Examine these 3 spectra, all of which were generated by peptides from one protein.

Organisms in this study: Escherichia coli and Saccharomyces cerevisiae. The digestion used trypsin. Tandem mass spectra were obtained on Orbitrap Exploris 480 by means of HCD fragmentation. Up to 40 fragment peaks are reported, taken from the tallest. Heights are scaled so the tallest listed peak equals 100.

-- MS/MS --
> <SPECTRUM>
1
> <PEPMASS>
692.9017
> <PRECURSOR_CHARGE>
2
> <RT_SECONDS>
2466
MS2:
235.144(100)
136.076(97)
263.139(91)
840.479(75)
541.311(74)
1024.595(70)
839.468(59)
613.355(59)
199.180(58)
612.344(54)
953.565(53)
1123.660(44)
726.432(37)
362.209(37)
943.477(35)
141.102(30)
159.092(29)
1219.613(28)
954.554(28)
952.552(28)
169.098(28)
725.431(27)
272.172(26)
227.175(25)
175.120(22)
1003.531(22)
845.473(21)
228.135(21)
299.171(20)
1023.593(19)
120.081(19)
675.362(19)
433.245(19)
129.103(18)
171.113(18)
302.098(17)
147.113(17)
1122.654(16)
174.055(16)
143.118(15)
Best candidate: YVVALNLAPATPR - 0.99
Ion assignments:
  136.076 Imm-Y
  141.102 internal AP-CO
  143.118 internal VA-CO
  169.098 internal AP
  171.113 internal VA
  175.120 y1
  228.135 internal LN
  235.144 a2
  263.139 b2
  272.172 y2
  299.171 internal ALN
  362.209 b3
  433.245 b4
  541.311 y5
  612.344 y6
  725.431 y7
  839.468 y8
  952.552 y9
  1023.593 y10
  1122.654 y11

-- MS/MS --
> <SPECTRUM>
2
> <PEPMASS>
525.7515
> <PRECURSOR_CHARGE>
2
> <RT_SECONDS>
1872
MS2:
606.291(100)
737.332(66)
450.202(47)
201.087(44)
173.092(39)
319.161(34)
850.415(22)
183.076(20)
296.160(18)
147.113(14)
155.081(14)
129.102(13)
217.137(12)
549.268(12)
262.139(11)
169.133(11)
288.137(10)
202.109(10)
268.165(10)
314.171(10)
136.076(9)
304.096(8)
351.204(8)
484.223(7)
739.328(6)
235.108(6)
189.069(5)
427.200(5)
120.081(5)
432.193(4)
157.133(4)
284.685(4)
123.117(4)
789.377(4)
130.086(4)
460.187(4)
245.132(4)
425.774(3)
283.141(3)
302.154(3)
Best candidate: EALMGVMGDK - 0.99
Ion assignments:
  129.102 y1-H2O
  130.086 y1-NH3
  147.113 y1
  173.092 a2
  183.076 b2-H2O
  189.069 internal MG
  201.087 b2
  217.137 internal LM-CO
  245.132 internal LM
  262.139 y2
  288.137 internal MGV
  296.160 b3-H2O
  302.154 internal LMG
  304.096 internal MGD
  314.171 b3
  319.161 y3
  427.200 b4-H2O
  432.193 y4-H2O
  450.202 y4
  484.223 b5-H2O
  549.268 y5
  606.291 y6
  737.332 y7
  850.415 y8

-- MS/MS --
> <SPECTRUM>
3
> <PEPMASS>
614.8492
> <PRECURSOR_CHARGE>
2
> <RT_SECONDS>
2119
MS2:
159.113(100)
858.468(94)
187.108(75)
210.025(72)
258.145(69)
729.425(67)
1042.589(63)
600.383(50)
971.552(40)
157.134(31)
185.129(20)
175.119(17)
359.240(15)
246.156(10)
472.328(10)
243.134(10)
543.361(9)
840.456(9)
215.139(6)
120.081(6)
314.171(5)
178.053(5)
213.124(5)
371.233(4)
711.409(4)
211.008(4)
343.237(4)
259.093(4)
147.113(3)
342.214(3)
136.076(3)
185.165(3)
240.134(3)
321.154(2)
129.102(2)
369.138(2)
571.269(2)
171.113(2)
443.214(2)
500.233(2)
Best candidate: SVALEEGAILAR - 0.99
Ion assignments:
  157.134 internal AL-CO
  159.113 a2
  171.113 internal VA
  175.119 y1
  185.129 internal AL
  187.108 b2
  215.139 internal LE-CO
  240.134 b3-H2O
  243.134 internal LE
  246.156 y2
  258.145 b3
  259.093 internal EE
  314.171 internal ALE
  342.214 y3-NH3
  359.240 y3
  371.233 b4
  443.214 internal ALEE
  472.328 y4
  543.361 y5
  600.383 y6
  711.409 y7-H2O
  729.425 y7
  840.456 y8-H2O
  858.468 y8
  971.552 y9
  1042.589 y10

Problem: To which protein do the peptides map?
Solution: Protein translocase subunit SecD (secD, P0AG91, Escherichia coli).

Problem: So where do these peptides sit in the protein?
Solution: SVALEEGAILAR (66-77), EALMGVMGDK (89-98), YVVALNLAPATPR (99-111).

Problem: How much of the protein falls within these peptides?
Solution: The protein has 615 residues and they cover 35 of them (6%).